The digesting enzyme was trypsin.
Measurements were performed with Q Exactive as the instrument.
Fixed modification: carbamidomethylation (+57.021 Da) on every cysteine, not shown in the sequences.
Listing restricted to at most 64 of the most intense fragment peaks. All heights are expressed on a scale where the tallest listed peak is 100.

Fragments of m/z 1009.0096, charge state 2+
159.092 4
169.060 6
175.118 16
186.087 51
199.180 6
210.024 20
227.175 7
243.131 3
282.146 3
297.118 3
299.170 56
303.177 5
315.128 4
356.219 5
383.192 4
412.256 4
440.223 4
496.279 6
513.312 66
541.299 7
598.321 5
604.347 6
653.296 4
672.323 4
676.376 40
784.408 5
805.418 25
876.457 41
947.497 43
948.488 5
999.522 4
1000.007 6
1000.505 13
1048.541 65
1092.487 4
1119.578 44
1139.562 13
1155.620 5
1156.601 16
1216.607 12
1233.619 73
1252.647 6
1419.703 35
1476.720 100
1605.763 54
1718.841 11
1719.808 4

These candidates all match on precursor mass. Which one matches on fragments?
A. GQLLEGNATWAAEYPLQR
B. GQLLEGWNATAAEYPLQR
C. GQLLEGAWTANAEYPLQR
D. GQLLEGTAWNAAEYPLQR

Choice B (GQLLEGWNATAAEYPLQR). Matched b and y ions by option: 16 for A, 20 for B, 15 for C and 16 for D.

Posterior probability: 99%
Annotated peaks:
y13+: 1476.720
y11+: 1233.619
y4+: 513.312
y9+: 1048.541
b3+: 299.170
y14+: 1605.763
b2+: 186.087
y10+: 1119.578
y8+: 947.497
y7+: 876.457
y5+: 676.376
y12+: 1419.703
y6+: 805.418
y1+: 175.118
precursor-NH3++: 1000.505
y11-NH3+: 1216.607
y15+: 1718.841
b5+: 541.299
int LL: 227.175
b2-NH3+: 169.060
precursor-H2O++: 1000.007
int LL-CO: 199.180
y2+: 303.177
int LLE: 356.219
b7+: 784.408
b6+: 598.321
b4+: 412.256
immonium W: 159.092
b3-NH3+: 282.146